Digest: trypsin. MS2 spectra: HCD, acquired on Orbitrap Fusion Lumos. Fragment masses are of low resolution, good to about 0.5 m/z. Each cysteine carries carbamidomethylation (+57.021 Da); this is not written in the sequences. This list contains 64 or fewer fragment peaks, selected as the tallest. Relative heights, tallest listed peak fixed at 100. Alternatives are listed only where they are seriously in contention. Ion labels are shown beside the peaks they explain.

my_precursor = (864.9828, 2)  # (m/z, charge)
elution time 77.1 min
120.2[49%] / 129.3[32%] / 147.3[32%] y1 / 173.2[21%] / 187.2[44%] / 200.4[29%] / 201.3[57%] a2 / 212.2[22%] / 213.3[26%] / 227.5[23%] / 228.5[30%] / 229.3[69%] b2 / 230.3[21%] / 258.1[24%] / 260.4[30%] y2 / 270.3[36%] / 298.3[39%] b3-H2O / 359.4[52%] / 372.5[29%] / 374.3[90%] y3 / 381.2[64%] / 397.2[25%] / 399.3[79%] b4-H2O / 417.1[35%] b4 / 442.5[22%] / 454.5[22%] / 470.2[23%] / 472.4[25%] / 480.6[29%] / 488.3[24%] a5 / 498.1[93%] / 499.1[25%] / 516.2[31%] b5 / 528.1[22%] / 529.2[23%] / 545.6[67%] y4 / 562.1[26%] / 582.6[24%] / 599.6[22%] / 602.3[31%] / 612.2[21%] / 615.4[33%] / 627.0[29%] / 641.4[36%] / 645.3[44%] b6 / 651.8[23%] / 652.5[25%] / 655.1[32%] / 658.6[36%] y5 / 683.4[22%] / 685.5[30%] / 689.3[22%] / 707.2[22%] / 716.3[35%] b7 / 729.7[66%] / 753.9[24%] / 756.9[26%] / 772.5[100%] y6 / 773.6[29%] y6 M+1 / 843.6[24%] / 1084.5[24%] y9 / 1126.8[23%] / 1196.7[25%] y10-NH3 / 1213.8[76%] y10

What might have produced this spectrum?
1) DLSTVEALQNLK[+43.0058]NLK 90%

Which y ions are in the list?
y1, y2, y3, y4, y5, y6, y9 and y10.

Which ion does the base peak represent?
Peak m/z 772.5 -> y6: the last 6 residues (NLKNLK), charge 1+.

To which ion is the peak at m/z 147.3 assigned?
Ion y1 is the peak at m/z 147.3: the last residue (K), charge 1+.

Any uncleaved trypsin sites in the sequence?
No missed cleavages.